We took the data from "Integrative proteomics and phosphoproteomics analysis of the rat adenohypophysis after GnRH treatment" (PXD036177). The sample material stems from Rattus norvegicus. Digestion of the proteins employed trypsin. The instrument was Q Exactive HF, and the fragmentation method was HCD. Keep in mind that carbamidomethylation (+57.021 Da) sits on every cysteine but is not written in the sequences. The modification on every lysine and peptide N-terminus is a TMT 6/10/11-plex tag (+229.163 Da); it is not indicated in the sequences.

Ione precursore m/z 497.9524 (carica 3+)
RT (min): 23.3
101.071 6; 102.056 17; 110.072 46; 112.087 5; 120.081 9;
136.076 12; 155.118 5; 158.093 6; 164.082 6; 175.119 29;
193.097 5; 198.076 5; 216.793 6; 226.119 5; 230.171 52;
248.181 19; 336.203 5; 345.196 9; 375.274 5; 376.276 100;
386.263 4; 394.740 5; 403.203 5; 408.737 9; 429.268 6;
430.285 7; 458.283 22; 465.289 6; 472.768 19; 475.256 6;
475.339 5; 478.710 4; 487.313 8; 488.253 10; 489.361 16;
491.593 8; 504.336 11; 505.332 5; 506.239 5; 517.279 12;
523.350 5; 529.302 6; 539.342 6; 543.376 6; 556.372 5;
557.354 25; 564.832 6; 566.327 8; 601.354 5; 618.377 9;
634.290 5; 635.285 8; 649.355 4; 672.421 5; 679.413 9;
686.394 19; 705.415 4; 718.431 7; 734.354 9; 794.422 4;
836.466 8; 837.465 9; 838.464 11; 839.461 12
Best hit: DIVETSNQK [99%]
Modified residues: only the fixed ones
Monoisotopic mass: 1490.8346 Da
Precursor error: +0.5 ppm
Intensity explained: 42%
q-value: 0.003
Species: Rattus norvegicus
Residues the ladder does not order: none
Ions assigned: 376.276 y1, 230.171 tag ion, 557.354 b3, 458.283 b2, 686.394 b4, 102.056 immonium E, 504.336 y2, 345.196 b1, 618.377 y3, 487.313 y2-NH3, 430.285 a2, 539.342 b3-H2O, 101.071 immonium Q, 601.354 y3-NH3, 705.415 y4